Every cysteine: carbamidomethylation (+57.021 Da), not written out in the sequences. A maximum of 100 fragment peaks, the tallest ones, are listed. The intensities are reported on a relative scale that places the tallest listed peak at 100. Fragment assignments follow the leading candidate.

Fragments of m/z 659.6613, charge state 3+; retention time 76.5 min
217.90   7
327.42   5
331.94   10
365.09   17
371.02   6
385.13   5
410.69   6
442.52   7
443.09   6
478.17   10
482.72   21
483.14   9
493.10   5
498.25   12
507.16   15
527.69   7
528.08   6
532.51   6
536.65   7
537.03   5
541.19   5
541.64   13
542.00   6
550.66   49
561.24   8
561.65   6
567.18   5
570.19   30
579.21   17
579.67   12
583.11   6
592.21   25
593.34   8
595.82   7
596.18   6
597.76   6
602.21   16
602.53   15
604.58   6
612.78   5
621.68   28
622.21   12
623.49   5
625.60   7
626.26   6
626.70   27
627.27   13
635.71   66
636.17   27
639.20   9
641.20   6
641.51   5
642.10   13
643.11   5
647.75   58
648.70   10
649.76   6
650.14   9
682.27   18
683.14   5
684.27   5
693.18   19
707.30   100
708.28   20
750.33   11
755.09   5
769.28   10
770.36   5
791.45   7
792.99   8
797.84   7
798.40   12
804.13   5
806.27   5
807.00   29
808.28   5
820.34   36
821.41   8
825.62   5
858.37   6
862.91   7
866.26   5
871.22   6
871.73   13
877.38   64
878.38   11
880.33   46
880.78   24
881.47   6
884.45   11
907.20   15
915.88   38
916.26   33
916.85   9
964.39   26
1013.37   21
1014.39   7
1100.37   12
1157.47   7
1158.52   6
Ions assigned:
ion	m/z
y3	365.09
y4	478.17
y5	592.21
y6	707.30
y7	820.34
y8	877.38
y9	964.39
y9++	482.72
b5	583.11
b6	682.27
b7	769.28
b7++	385.13
b8	884.45
b9	1013.37
b9++	507.16
b10	1100.37
b10++	550.66
b11	1157.47
b11++	579.21
b12++	635.71
b13++	693.18
b14++	750.33
b15++	807.00
b16++	880.33
b17++	915.88
y12-H2O++	639.20
b9-H2O++	498.25
b10-H2O++	541.64
b11-H2O++	570.19
b12-H2O++	626.70
y5 13C	593.34
b6 13C	683.14
y6 13C	708.28
b7 13C	770.36
y7 13C	821.41
y8 13C	878.38
b9 13C	1014.39
b11 13C	1158.52
Ranking:
- GFIHQVSDESGLDNLFAK (99%)
Elemental formula: C88H133N23O29
Monoisotopic mass: 1975.9640 Da
Precursor error: -1.0 ppm
Share of listed intensity explained: 59%
Backbone bonds with an ion: 13 of 17
Precursor neutral mass: 1975.962 Da
Residues whose order the peaks leave open: G1-Q5

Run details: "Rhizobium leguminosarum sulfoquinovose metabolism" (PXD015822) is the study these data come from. The sample was sourced from Rhizobium cf. leguminosarum. The sample: material: whole cell lysate; treatment: sulfoquinovose. Protease for the digest: trypsin. The spectra come from LTQ Orbitrap Elite, and fragmentation was by CID. Expect fragment mass errors of up to 0.5 m/z.